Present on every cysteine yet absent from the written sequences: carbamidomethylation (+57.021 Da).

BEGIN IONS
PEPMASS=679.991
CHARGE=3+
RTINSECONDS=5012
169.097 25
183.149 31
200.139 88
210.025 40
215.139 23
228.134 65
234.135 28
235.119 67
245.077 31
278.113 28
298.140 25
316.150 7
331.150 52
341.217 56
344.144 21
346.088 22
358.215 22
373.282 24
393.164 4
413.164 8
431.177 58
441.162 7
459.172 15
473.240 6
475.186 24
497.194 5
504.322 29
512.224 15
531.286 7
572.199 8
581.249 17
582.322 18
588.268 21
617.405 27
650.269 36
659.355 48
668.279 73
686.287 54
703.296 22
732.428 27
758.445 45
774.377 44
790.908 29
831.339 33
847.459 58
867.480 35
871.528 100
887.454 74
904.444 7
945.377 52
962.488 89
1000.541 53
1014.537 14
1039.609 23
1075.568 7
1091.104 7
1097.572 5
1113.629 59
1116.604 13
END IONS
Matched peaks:
373.282: y(3) +LIK
504.322: y(4) +M
617.405: y(5) +I
732.428: y(6) +D
847.459: y(7) +N[Deamidated]
962.488: y(8) +D
1075.568: y(9) +I
235.119: b(2) +HP
512.224: b(4) +NY
686.287: b(6) +SS
331.150: b(3)-18
581.249: b(5)-18
668.279: b(6)-18
831.339: b(7)-18
945.377: b(8)-18
344.144: IDN[Deamidated] internal
346.088: DN[Deamidated]D internal
358.215: IML internal
459.172: IDN[Deamidated]D internal
473.240: DIML internal
475.186: N[Deamidated]DIM internal
Sequence: HPNYSSYNIDN[Deamidated]DIMLIK, 0.99
Modified residues: deamidation on N11 | Elemental formula: C90H136N22O30S | Calculated monoisotopic mass: 2036.9513 Da | Intensity explained: 38% | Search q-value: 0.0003

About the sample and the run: Sample organism: Salmo salar. Plasma diluted to 40 µg protein, in-solution trypsin digestion, ZipTip C18 cleanup; nanoLC on 50 cm Acclaim PepMap C18 coupled to Q Exactive, DDA top-10 HCD, label-free MS1 quantification with MaxQuant. Sample conditions: material: blood plasma. Proteins were proteolysed with trypsin. The instrument was Q Exactive.